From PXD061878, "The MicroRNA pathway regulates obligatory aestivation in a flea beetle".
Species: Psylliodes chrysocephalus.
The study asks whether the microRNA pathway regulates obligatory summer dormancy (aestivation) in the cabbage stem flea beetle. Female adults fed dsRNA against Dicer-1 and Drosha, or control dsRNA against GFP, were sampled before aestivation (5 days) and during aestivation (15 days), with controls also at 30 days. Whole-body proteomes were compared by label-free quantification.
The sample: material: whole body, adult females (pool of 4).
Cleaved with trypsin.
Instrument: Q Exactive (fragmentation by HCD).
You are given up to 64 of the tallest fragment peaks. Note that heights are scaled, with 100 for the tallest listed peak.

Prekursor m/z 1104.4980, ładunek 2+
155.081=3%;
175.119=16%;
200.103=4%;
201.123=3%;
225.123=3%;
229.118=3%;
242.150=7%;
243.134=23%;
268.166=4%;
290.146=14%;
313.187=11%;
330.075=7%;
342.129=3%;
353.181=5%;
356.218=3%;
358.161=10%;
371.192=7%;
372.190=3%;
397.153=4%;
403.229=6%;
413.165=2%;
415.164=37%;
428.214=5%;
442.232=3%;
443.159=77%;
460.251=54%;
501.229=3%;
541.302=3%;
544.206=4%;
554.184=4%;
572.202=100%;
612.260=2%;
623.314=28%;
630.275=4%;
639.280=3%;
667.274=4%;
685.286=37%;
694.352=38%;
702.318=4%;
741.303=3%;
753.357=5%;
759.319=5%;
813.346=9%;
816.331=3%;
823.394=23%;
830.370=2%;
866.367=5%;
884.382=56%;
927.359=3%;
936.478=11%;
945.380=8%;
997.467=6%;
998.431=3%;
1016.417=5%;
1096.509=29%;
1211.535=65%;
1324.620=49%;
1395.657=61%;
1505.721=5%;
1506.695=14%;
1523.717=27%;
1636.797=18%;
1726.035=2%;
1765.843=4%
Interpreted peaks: 175.119 (y1) | 200.103 (int QA) | 201.123 (int DL-CO) | 225.123 (int LE-H2O) | 229.118 (int DL) | 242.150 (int LQ) | 243.134 (int LE) | 290.146 (y2) | 313.187 (int LQA) | 330.075 (b3) | 353.181 (int ELQ-H2O) | 356.218 (int LEL) | 358.161 (int DLE) | 371.192 (int ELQ) | 403.229 (y3) | 415.164 (a4) | 428.214 (int QALD) | 442.232 (int ELQA) | 443.159 (b4) | 460.251 (y4) | 544.206 (a5) | 572.202 (b5) | 623.314 (y5) | 667.274 (b6-H2O) | 685.286 (b6) | 694.352 (y6) | 753.357 (y13-H2O^2) | 813.346 (b7) | 823.394 (y7) | 866.367 (b8-H2O) | 884.382 (b8) | 936.478 (y8) | 997.467 (b9) | 1096.509 (y9) | 1211.535 (y10) | 1324.620 (y11) | 1395.657 (y12) | 1506.695 (y13-NH3) | 1523.717 (y13) | 1636.797 (y14) | 1765.843 (y15)
First choice: C[+39.9949]ADLELQALDC[+57.0215]LEAYGLDR [0.70]
Measured neutral mass: 2206.981 Da